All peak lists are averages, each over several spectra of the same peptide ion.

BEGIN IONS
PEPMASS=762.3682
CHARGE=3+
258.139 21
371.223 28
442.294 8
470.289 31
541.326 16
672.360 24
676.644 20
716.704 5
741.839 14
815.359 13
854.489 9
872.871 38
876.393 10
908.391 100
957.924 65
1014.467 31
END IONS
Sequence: SGILVADM(ox)SSNFC(cam)SKPVDVSR (confidence 0.90)
Elemental formula: C95H157N27O34S2 | Calculated mass: 2284.0828 Da | Matched intensity: 97%
Assigned peaks:
ion	m/z
y6	672.360
y13²⁺	741.839
y14²⁺	815.359
y15²⁺	872.871
y16²⁺	908.391
y17²⁺	957.924
y18²⁺	1014.467
y18³⁺	676.644
b3	258.139
b4	371.223
b5	470.289
b6	541.326
y16-CH4SO²⁺	876.393
a5	442.294

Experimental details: Source organism: Zea mays. MS/MS fragmentation: CID.